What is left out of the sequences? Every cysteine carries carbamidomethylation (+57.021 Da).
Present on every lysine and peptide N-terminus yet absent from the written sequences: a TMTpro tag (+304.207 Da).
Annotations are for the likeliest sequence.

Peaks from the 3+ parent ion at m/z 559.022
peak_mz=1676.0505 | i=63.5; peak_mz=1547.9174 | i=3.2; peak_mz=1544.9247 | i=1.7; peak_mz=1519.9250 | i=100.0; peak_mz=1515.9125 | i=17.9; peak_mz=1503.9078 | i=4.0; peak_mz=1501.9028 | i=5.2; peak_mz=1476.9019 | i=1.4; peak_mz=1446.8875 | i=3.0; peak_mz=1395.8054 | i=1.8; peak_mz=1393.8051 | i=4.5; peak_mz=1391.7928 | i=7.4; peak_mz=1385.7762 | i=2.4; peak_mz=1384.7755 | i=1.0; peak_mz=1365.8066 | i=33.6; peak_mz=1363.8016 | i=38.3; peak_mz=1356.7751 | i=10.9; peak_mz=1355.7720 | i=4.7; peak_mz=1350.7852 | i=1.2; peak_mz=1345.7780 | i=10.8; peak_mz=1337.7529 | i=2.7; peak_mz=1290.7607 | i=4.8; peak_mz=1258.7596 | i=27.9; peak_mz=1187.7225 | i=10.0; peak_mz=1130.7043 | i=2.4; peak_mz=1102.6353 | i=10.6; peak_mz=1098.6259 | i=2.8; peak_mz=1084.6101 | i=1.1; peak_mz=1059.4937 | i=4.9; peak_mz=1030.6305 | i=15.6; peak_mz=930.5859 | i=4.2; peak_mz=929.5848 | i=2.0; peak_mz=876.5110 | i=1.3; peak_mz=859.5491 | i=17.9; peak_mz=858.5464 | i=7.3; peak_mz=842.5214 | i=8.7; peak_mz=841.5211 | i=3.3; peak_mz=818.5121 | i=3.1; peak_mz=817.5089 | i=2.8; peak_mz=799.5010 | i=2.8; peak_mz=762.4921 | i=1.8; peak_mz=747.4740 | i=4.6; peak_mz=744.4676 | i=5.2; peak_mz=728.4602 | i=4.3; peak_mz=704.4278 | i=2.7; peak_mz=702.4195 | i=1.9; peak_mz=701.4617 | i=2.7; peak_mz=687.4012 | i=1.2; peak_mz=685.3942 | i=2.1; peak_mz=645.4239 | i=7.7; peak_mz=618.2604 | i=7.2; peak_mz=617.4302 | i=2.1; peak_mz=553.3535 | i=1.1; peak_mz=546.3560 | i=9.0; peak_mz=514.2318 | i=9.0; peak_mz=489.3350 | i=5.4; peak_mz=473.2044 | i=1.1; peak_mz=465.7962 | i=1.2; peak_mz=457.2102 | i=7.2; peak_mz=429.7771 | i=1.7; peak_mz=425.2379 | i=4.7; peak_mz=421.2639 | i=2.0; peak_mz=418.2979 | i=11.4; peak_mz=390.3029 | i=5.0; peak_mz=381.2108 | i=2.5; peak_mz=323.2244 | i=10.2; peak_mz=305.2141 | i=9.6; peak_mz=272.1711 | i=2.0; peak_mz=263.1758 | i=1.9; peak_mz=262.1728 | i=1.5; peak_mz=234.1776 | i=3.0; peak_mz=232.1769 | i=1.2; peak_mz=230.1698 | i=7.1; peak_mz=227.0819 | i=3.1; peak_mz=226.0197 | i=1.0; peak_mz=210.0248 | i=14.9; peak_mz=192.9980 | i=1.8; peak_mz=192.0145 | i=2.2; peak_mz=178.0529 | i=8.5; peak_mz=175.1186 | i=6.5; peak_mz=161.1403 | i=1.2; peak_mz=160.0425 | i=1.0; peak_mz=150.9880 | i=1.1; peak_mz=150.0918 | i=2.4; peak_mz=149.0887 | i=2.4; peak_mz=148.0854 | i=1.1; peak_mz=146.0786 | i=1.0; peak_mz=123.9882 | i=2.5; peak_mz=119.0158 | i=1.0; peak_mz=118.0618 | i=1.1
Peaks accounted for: y1 +R = 175.12, y5 = 858.55, y5++ = 429.78, y6 +A = 929.58, y7 +T = 1030.63, b1 +I = 418.30, b2 +A = 489.34, b3 +G = 546.36, b4 +V = 645.42, b6 +TA = 817.51, y4-NH3 = 744.47, y5-NH3 = 841.52, y5-NH3++ = 421.26, b5-H2O = 728.46, b6-H2O = 799.50, a1 = 390.30, a4 = 617.43, cleaved tag = 305.21
Likeliest peptide: IAGVTAPPGKR
Certainty: probable, 90%
Next best: -
Explained intensity: 16%
Bonds covered: 7 of 10
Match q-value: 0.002
Measured neutral mass: 1674.044 Da
Order not shown by the fragments: P7-K10

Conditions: Proteins were cut into peptides with trypsin. Recorded on Orbitrap Exploris 480. Fragments with a clear isotope pattern were recalculated as singly charged ions.